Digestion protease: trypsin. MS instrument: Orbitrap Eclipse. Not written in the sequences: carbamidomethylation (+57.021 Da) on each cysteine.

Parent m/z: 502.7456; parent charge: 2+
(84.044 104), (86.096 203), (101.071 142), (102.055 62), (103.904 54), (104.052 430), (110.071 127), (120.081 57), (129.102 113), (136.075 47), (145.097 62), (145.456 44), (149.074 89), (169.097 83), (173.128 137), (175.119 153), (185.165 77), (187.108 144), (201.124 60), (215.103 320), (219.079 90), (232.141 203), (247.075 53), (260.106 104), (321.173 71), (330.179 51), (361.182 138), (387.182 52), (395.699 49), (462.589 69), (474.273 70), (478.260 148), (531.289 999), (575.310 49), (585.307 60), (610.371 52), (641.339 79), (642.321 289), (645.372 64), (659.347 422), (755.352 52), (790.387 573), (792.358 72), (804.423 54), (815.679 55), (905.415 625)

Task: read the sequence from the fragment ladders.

The precursor at m/z 502.7456, charge 2+, has a neutral mass of 1003.477 Da.

y ions, from the C-terminus, starting at water plus a proton (19.018):
y1 175.119: +156.101 = R
y2 232.141: +57.022 = G
y3 361.182: +129.041 = E
y5 531.289: +170.107 = a gap, perhaps A + V, or G + L/I
y6 659.347: +128.058 = Q
y7 790.387: +131.040 = M
y8 905.415: +115.028 = D
The whole peptide (MH+) lies 99.07 above the last y ion, matching V

Partial sequence: VDMQ[gap 170.107]EGR.

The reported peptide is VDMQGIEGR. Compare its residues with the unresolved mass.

The gap of 170.107 is GI, calculated 170.106.
Total: 1003.476 Da calculated, 1003.477 Da from the precursor.

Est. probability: 99%
Marked peaks: 84.044 imm. E-H2O | 86.096 imm. L/I | 101.071 imm. Q | 102.055 imm. E | 104.052 imm. M | 175.119 y1 | 187.108 a2 | 215.103 b2 | 219.079 int. DM-CO | 232.141 y2 | 247.075 int. DM | 260.106 int. MQ | 321.173 y6-H2O++ | 330.179 y6++ | 361.182 y3 | 387.182 y7-NH3++ | 395.699 y7++ | 531.289 y5 | 641.339 y6-H2O | 642.321 y6-NH3 | 659.347 y6 | 790.387 y7 | 905.415 y8